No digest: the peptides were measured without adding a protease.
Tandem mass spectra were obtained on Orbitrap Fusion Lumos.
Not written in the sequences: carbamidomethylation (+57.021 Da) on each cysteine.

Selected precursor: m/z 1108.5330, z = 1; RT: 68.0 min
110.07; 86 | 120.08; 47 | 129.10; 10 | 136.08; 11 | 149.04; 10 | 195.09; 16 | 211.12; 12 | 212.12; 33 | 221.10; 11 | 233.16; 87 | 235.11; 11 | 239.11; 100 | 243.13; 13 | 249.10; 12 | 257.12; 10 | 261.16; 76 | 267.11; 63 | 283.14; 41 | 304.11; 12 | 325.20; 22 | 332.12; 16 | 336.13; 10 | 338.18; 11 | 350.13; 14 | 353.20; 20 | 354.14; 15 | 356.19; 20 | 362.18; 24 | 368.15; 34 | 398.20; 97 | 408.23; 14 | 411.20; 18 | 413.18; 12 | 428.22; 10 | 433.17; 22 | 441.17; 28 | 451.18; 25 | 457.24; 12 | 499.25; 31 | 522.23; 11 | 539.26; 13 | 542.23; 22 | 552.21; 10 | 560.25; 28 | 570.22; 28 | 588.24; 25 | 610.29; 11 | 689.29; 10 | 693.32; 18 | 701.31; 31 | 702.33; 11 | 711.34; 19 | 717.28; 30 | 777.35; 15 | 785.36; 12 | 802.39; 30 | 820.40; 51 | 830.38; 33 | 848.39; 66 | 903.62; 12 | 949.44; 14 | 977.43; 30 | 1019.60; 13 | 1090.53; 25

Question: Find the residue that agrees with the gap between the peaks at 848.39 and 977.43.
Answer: The spacing comes out at 129.04. That corresponds to glutamate (E), residue mass 129.04.

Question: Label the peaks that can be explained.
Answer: 398.20 [y3+ +HEL], 499.25 [y4+ +T], 701.31 [y6+ +SD], 261.16 [b2+ +FI], 408.23 [b3+ +F], 610.29 [b5+ +SD], 711.34 [b6+ +T], 848.39 [b7+ +H], 977.43 [b8+ +E], 243.13 [y2-H2O+], 693.32 [b6-H2O+], 830.38 [b7-H2O+], 233.16 [a2+], 820.40 [a7+], 949.44 [a8+], 304.11 [SDT internal], 332.12 [FSD-H2O internal], 336.13 [DTH-H2O internal], 350.13 [FSD internal], 354.14 [DTH internal], 368.15 [THE internal], 441.17 [SDTH internal], 451.18 [FSDT internal], 110.07 [imm(H)], 120.08 [imm(F)]

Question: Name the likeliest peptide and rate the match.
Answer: FIFSDTHEL
How sure: very high

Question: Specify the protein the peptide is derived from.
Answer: Protein mono-ADP-ribosyltransferase PARP4 (PARP4, Q9UKK3, Homo sapiens), residues 797 to 805.

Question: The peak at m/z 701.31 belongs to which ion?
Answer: The peak at m/z 701.31 comes from y6+, that is, the last 6 residues (SDTHEL), charge 1+.